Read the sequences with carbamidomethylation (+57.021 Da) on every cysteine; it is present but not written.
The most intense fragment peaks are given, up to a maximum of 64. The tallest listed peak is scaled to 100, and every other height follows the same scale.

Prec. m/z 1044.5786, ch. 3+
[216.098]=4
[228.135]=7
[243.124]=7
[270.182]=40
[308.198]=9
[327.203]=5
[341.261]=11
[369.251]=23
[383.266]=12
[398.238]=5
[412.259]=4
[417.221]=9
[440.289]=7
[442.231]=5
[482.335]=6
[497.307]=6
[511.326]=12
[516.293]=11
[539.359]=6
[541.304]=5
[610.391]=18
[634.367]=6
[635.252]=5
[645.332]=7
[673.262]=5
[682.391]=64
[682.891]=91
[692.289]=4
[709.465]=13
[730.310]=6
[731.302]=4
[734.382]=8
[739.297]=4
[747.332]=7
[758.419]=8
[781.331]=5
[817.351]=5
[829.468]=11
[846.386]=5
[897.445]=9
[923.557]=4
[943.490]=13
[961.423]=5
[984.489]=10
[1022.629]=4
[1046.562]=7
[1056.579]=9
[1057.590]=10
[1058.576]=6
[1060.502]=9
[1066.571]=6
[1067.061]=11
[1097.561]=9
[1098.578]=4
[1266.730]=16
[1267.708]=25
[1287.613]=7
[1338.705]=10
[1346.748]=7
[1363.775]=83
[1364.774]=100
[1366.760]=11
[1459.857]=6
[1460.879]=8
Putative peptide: VVAVIGAVVDVQFEDNLPPILNALEVQNR
Confidence: near certain, 99%
Other possibilities: none
Modifications: none
Error: +3.6 ppm
Cleavages seen: 17 of 28
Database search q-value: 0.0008
Precursor neutral mass: 3130.714 Da
Assigned peaks:
[216.098]=4 ?
[228.135]=7 int(VQ)
[243.124]=7 ?
[270.182]=40 b_3
[308.198]=9 int(LPP)
[327.203]=5 int(GAVV)
[341.261]=11 ?
[369.251]=23 b_4
[383.266]=12 int(VAVI)
[398.238]=5 ?
[412.259]=4 int(ILNA)
[417.221]=9 y_3
[440.289]=7 ?
[442.231]=5 int(VDVQ)
[482.335]=6 b_5
[497.307]=6 ?
[511.326]=12 ?
[516.293]=11 y_4
[539.359]=6 b_6
[541.304]=5 ?
[610.391]=18 b_7
[634.367]=6 ?
[635.252]=5 ?
[645.332]=7 y_5
[673.262]=5 ?
[682.391]=64 y_12(2+)
[682.891]=91 y_12(2+)+i
[692.289]=4 ?
[709.465]=13 b_8
[730.310]=6 ?
[731.302]=4 ?
[734.382]=8 ?
[739.297]=4 ?
[747.332]=7 ?
[758.419]=8 y_6
[781.331]=5 ?
[817.351]=5 ?
[829.468]=11 y_7
[846.386]=5 ?
[897.445]=9 ?
[923.557]=4 b_10
[943.490]=13 y_8
[961.423]=5 ?
[984.489]=10 ?
[1022.629]=4 b_11
[1046.562]=7 y_18-18(2+)
[1056.579]=9 y_9
[1057.590]=10 y_9+i
[1058.576]=6 ?
[1060.502]=9 ?
[1066.571]=6 ?
[1067.061]=11 ?
[1097.561]=9 ?
[1098.578]=4 ?
[1266.730]=16 y_11
[1267.708]=25 ?
[1287.613]=7 ?
[1338.705]=10 ?
[1346.748]=7 y_12-17
[1363.775]=83 y_12
[1364.774]=100 y_12+i
[1366.760]=11 ?
[1459.857]=6 ?
[1460.879]=8 ?

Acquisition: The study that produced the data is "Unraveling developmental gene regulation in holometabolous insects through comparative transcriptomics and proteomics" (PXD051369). Taxonomy: Bombyx mori. For digestion, trypsin was used. These are HCD spectra acquired on Orbitrap Exploris 480.